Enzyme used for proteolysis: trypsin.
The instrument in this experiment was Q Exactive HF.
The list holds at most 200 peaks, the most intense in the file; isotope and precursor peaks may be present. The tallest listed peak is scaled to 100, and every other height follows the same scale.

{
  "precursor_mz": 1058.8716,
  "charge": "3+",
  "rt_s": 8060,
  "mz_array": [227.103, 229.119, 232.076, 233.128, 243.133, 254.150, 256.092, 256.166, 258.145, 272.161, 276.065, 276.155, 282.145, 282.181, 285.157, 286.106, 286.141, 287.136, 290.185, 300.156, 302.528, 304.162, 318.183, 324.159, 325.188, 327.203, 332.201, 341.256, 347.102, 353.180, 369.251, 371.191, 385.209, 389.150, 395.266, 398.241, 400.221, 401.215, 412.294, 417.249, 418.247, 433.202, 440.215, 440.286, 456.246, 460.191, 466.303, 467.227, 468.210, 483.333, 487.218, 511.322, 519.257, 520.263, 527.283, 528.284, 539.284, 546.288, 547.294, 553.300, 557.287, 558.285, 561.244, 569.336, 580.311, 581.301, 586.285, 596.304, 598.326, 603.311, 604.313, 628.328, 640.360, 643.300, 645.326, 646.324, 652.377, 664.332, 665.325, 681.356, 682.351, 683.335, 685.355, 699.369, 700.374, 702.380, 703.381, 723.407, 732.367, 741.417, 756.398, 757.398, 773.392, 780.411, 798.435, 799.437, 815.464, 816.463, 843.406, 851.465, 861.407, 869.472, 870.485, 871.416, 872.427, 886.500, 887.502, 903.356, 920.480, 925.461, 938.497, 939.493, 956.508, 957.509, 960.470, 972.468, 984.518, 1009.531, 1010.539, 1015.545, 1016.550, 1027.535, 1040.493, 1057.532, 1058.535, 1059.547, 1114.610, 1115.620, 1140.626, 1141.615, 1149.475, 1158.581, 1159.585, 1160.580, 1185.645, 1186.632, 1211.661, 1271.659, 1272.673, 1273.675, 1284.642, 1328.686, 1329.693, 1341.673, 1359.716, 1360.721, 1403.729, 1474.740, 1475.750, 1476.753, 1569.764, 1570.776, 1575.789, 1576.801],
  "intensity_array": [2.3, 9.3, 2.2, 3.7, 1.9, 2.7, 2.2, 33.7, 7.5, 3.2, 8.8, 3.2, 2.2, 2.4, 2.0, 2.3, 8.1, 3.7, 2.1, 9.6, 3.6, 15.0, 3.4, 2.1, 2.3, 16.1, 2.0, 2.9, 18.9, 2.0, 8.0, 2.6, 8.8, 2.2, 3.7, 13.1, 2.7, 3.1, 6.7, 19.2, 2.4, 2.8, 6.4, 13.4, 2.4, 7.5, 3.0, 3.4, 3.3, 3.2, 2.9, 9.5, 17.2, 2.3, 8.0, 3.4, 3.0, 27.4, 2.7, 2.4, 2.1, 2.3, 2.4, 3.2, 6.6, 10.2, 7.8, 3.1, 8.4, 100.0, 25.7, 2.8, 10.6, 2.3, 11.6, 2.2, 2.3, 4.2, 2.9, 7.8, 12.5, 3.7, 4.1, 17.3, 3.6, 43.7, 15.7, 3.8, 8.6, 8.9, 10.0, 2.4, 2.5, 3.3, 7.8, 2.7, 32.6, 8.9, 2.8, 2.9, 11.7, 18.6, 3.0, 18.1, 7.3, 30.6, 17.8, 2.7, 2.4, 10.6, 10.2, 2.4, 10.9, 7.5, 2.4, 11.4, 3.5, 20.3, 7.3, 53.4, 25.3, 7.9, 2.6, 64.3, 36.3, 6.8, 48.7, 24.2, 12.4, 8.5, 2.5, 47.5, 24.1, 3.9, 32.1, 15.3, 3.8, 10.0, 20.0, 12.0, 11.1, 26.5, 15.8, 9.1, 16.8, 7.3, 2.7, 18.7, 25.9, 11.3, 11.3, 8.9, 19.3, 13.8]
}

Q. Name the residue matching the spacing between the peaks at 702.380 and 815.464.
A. The gap comes to 113.084. The residue that fits is leucine or isoleucine (L/I), residue mass 113.084.

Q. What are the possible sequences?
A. LAALAAETGASAIAC(+57.02)DLTDSSAVEALVGEIER, very high, 99%

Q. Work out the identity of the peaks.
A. int DL = 229.119, int AC(+57.02) = 232.076, int EI = 243.133, int SAI-H2O = 254.150, b(3)+ = 256.166, int SAV = 258.145, int SAI = 272.161, int C(+57.02)D = 276.065, int AVE-H2O = 282.145, int VGE = 286.141, y(2)-NH3+ = 287.136, int AVE = 300.156, y(2)+ = 304.162, int AALA = 327.203, a(4)+ = 341.256, int AC(+57.02)D = 347.102, b(4)+ = 369.251, int AVEA = 371.191, int LAAE = 385.209, int C(+57.02)DL = 389.150, y(3)-NH3+ = 400.221, a(5)+ = 412.294, y(3)+ = 417.249, b(5)+ = 440.286, a(6)+ = 483.333, b(6)+ = 511.322, y(4)+ = 546.288, y(4)+ isotope = 547.294, y(5)-NH3+ = 586.285, y(5)+ = 603.311, y(5)+ isotope = 604.313, y(12)-NH3++ = 628.328, b(7)+ = 640.360, y(6)-NH3+ = 685.355, y(6)+ = 702.380, y(6)+ isotope = 703.381, b(8)-H2O+ = 723.407, b(8)+ = 741.417, b(9)+ = 798.435, b(9)+ isotope = 799.437, y(7)+ = 815.464, y(7)+ isotope = 816.463, b(10)-H2O+ = 851.465, b(10)+ = 869.472, y(8)+ = 886.500, y(8)+ isotope = 887.502, b(11)-H2O+ = 938.497, b(11)-H2O+ isotope = 939.493, b(11)+ = 956.508, b(11)+ isotope = 957.509, b(12)-H2O+ = 1009.531, b(12)-H2O+ isotope = 1010.539, y(9)+ = 1015.545, y(9)+ isotope = 1016.550, b(12)+ = 1027.535, y(10)+ = 1114.610, y(10)+ isotope = 1115.620, b(13)+ = 1140.626, y(11)+ = 1185.645, b(14)+ = 1211.661, y(12)+ = 1272.673, y(12)+ isotope = 1273.675, y(13)+ = 1359.716, y(13)+ isotope = 1360.721, y(14)+ = 1474.740, y(14)+ isotope = 1475.750, y(14)+ 2nd isotope = 1476.753, y(15)+ = 1575.789, y(15)+ isotope = 1576.801

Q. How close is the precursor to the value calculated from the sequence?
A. Calc. m/z 1058.8660, error +5.3 ppm.